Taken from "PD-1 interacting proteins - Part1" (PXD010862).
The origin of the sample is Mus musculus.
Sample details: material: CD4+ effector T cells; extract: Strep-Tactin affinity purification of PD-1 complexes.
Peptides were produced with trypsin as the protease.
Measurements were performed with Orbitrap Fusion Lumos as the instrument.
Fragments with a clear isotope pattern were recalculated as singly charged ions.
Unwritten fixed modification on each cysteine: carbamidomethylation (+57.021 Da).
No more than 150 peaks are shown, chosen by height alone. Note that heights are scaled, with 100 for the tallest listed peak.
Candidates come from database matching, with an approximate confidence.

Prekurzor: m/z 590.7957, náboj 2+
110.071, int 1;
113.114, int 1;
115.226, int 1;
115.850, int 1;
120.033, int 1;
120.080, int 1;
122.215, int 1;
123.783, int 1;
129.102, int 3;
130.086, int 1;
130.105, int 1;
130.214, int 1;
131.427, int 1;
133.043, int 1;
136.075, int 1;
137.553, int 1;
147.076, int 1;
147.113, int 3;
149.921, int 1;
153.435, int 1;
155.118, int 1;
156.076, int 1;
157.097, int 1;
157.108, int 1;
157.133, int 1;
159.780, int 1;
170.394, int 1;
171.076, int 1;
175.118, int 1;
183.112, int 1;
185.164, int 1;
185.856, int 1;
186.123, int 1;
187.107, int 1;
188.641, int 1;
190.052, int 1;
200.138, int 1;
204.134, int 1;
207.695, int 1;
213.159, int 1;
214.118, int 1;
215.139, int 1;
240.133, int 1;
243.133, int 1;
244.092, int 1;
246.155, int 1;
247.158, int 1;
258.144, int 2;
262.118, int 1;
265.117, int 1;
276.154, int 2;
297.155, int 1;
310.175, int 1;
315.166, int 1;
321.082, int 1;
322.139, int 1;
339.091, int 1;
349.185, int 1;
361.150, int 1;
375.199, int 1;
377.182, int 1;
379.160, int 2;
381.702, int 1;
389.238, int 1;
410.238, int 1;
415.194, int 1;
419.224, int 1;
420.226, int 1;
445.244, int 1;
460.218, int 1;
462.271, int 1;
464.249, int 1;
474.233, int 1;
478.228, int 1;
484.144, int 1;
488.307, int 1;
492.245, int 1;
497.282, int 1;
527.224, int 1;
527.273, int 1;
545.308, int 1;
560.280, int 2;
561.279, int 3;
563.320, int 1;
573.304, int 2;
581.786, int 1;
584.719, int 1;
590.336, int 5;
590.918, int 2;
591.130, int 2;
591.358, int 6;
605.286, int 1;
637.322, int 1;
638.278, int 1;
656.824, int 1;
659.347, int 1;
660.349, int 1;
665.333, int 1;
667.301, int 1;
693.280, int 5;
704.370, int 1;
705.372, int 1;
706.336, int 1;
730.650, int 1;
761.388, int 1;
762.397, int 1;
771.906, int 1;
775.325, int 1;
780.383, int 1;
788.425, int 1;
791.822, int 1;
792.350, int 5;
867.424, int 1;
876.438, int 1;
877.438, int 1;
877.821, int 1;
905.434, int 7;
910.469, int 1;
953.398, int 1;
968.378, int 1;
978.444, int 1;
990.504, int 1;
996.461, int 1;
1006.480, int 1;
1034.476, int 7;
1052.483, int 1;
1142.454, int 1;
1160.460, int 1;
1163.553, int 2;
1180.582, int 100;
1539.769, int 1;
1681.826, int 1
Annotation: 147.113 y1 +K; 276.154 y2 +E; 389.238 y3 +L; 488.307 y4 +V; 415.194 b3 +REE; 693.280 b5 +YD; 792.350 b6 +V; 905.434 b7 +L; 1034.476 b8 +E; 129.102 y1-H2O; 130.086 y1-NH3; 258.144 y2-H2O; 1006.480 y8-H2O; 775.325 b6-NH3; 877.438 a7; 581.786 precursor-H2O++; 1180.582 precursor; 136.075 Y immonium; 130.105 y1-H2O M+1
Ranked matches:
1. REEYDVLEK	secure, 99%
Molecular formula: C51H81N13O19
Calculated monoisotopic mass: 1179.5772 Da
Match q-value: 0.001
Protein: T-cell surface glycoprotein CD3 zeta chain (Cd247, P24161)
Protein's organism: Mus musculus